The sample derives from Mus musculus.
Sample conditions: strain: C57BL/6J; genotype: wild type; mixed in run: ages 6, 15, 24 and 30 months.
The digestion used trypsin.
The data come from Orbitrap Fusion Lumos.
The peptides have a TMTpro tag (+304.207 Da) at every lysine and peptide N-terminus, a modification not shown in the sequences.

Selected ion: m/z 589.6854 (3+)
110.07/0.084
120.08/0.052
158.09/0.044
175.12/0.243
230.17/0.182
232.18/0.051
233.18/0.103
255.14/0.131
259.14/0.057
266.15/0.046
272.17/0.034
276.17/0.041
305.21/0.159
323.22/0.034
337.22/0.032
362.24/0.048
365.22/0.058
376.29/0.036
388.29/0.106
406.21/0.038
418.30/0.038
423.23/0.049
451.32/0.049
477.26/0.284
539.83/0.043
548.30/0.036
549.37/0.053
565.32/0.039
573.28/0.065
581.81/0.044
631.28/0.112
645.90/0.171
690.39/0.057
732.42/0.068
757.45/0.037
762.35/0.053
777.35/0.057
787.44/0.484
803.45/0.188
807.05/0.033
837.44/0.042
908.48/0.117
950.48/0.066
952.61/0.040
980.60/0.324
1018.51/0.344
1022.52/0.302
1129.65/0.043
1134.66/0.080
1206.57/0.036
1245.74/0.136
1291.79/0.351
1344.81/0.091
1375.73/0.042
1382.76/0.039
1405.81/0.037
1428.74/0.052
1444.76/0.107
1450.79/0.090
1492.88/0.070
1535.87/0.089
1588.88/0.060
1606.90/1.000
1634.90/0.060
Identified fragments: y1 +R 175.12, y2 +T 276.17, y3 +F 423.23, y6 +PAV 690.39, y7 +P 787.44, y9^2 +AK 645.90, y10 +D 1405.81, b1 +G 362.24, b2 +D 477.26, b3 +A 548.30, b4 +K 980.60, b7 +PPA 1245.74, b8 +V 1344.81, y1-NH3 158.09, y2-NH3 259.14, y3-NH3 406.21, a4 952.61, internal PPA 266.15, internal PPAV 365.22, immonium F 120.08, whole tag 305.21
Suggested sequence: GDAKPPAVFTR
Match probability: 99%
Mods: only the fixed ones | Elemental formula: C68[13C]14H133N17[15N]4O21 | Calculated mass: 1766.0336 Da | Intensity explained: 35% | Species: Mus musculus | Measured neutral mass: 1766.034 Da | Stretches of unproven order: P6-A7